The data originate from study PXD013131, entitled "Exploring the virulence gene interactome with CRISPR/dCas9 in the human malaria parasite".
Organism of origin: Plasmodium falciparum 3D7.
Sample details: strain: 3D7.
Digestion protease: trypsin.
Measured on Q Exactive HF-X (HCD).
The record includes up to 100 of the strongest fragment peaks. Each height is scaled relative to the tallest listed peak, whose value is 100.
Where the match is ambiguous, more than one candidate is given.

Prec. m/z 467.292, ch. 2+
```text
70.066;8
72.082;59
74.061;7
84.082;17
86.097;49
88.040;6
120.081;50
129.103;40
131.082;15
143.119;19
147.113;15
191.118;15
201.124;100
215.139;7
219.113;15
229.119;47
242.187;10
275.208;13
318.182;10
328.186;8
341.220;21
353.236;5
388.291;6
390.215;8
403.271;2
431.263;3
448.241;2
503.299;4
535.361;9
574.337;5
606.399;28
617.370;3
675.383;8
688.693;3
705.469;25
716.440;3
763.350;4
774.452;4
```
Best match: DLVAFLKK [high]
Modified residues: none
Molecular formula: C45H76N10O11
Calculated monoisotopic mass: 932.5695 Da
Intensity explained: 81%
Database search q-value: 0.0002
From protein: Nucleoplasmin-like domain-containing protein (PF3D7_0813300, C0H4U4)
Residues whose order the peaks leave open: D1-L2
Annotated peaks:
72.082 imm V
84.082 imm K-NH3
86.097 imm L/I
88.040 a1
120.081 imm F
129.103 y1-H2O
147.113 y1
191.118 int(AF-CO)
201.124 a2
219.113 int(AF)
229.119 b2
242.187 int(LK)
275.208 y2
318.182 int(VAF)
328.186 b3
353.236 y6++
388.291 y3
431.263 int(LVAF)
535.361 y4
606.399 y5
705.469 y6